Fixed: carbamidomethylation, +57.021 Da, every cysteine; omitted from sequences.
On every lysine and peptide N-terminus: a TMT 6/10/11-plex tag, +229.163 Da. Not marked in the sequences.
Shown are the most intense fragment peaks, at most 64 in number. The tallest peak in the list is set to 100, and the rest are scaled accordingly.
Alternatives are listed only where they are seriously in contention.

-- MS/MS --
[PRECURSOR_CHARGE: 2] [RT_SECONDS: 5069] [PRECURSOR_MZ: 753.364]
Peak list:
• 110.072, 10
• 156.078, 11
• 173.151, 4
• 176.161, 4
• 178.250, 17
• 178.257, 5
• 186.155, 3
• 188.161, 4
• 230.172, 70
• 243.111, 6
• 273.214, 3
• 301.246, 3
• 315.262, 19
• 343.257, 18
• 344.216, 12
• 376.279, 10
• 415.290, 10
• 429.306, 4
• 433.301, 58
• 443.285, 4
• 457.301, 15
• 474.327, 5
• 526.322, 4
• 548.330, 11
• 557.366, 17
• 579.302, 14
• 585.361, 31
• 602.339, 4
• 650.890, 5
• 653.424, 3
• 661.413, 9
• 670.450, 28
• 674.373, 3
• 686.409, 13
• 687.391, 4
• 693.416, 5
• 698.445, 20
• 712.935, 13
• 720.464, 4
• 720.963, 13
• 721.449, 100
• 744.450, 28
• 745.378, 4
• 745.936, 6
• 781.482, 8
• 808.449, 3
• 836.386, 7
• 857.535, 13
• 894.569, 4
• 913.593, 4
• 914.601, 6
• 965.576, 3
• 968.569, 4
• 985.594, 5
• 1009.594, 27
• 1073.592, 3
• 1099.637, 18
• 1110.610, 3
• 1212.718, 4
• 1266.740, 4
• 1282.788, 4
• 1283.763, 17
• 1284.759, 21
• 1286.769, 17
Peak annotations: none
Ranked matches: unknown
Measured neutral mass: 1504.713 Da

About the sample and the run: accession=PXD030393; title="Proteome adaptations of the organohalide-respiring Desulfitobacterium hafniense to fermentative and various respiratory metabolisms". Species: Desulfitobacterium hafniense DCB-2. Recorded for this sample: strain: DCB-2; material: cells; extract: OFF-Gel peptide fraction; fraction: 05. The peptides result from digestion with trypsin. Fragmentation was carried out by HCD, with Orbitrap Fusion Lumos as the instrument.